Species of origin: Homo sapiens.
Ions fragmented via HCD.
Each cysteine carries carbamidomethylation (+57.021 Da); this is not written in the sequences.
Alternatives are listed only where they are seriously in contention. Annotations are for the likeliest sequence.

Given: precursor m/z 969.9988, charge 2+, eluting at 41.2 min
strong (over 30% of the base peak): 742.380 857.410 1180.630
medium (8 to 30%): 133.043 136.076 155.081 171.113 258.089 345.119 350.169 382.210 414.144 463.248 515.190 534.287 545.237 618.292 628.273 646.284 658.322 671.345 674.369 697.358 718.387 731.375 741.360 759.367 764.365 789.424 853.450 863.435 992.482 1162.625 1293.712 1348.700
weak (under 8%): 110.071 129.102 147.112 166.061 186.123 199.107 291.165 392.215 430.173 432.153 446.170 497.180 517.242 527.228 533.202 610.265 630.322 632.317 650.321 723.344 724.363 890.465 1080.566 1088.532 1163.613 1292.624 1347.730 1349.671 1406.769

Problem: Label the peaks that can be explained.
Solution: [(1180.630, "y12"), (742.380, "y8"), (857.410, "y9"), (628.273, "b6-H2O"), (133.043, "immonium C(cam)"), (741.360, "b7-H2O"), (1293.712, "y13"), (646.284, "b6"), (671.345, "y7"), (258.089, "int. PC"), (759.367, "b7"), (345.119, "int. PCS"), (515.190, "b5-H2O"), (618.292, "a6"), (171.113, "a2"), (1162.625, "y12-H2O"), (534.287, "y6"), (731.375, "a7"), (658.322, "int. PCSSLL"), (545.237, "int. PCSSL"), (463.248, "y5"), (392.215, "y4"), (129.102, "y1-H2O"), (533.202, "b5"), (110.071, "immonium H"), (199.107, "b2"), (446.170, "b4"), (432.153, "int. PCSS"), (147.112, "y1"), (186.123, "y2-H2O"), (291.165, "y3")]

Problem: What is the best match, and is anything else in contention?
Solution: TPCSSLLPLLN[Deamidated]AHAATSGK
Confidence: confident

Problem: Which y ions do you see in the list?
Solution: y1, y3, y4, y5, y6, y7, y8, y9, y12 and y13.

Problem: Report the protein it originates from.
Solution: SPATS2-like protein (SPATS2L, Q9NUQ6), residues 365 to 383.